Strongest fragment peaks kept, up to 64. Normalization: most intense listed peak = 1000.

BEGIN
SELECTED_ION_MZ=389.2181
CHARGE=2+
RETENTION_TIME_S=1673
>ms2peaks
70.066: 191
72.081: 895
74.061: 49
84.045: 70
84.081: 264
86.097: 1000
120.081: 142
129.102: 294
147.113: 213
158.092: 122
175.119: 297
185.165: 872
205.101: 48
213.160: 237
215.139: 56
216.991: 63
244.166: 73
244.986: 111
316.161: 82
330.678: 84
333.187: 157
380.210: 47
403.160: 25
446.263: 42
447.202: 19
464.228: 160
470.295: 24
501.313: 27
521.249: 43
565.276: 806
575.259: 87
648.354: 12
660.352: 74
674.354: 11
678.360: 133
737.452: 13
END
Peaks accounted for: {"immonium L/I": 86.097, "immonium V": 72.081, "a2": 185.165, "y5": 565.276, "y1": 175.119, "b2": 213.160, "y4": 464.228, "y3": 333.187, "y6": 678.360, "y1-NH3": 158.092, "y6-H2O^2+": 330.678, "y3-NH3": 316.161, "y6-H2O": 660.352, "internal LT": 215.139, "immonium T": 74.061, "precursor-H2O^2+": 380.210, "y4-NH3": 447.202}
Sequence: VLTMSAR
Match confidence: near certain
Modified residues: none
Calculated mass: 776.4215 Da
Precursor error: +0.2 ppm
Matched intensity: 74%
Backbone bonds with an ion: 5 of 6
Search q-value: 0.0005
From protein: Krueppel-like factor 5 (Klf5, Q9Z0Z7)
Residues: 5-11
Species: Mus musculus
Neutral mass: 776.422 Da

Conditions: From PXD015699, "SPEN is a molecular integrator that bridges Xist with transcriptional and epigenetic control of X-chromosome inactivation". The sample material stems from Mus musculus. Digested with trypsin. MS/MS on Q Exactive HF-X, fragmentation by HCD.